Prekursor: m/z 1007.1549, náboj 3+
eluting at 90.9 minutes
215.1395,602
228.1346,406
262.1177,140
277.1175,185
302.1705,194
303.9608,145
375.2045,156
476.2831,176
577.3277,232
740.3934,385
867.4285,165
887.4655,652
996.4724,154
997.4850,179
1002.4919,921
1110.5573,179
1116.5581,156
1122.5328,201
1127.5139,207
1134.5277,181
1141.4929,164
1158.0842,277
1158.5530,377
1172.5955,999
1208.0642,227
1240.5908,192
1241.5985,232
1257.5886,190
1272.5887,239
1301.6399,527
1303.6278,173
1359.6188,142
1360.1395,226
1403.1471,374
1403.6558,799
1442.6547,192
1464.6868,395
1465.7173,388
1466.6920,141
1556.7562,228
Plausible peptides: {"TLSSSTQASIEIDSLYEGIDFYTSITR with a sodium ion in place of a proton (+21.982 Da) (unlocalised)": "90%"}
Protein: Heat shock cognate 71 kDa protein (Hspa8, P63017)
Location: 273-299
Protein's organism: Mus musculus
Observed mass: 3018.443 Da
Peaks accounted for:
215.1395,602 b2
228.1346,406 ?
262.1177,140 ?
277.1175,185 ?
302.1705,194 b3
303.9608,145 ?
375.2045,156 ?
476.2831,176 y4
577.3277,232 y5
740.3934,385 y6
867.4285,165 ?
887.4655,652 y7
996.4724,154 ?
997.4850,179 ?
1002.4919,921 y8
1110.5573,179 ?
1116.5581,156 ?
1122.5328,201 y19++
1127.5139,207 b11
1134.5277,181 ?
1141.4929,164 ?
1158.0842,277 ?
1158.5530,377 ?
1172.5955,999 y10
1208.0642,227 ?
1240.5908,192 b12
1241.5985,232 b12 isotope
1257.5886,190 ?
1272.5887,239 y22++
1301.6399,527 y11
1303.6278,173 ?
1359.6188,142 y24++
1360.1395,226 ?
1403.1471,374 y25++
1403.6558,799 y25++ isotope
1442.6547,192 b14
1464.6868,395 y12
1465.7173,388 ?
1466.6920,141 ?
1556.7562,228 ?

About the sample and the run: The sample is from Mus musculus. Proteolysis was carried out with trypsin. Peptides were fragmented with HCD and the spectra were recorded on Q Exactive HF.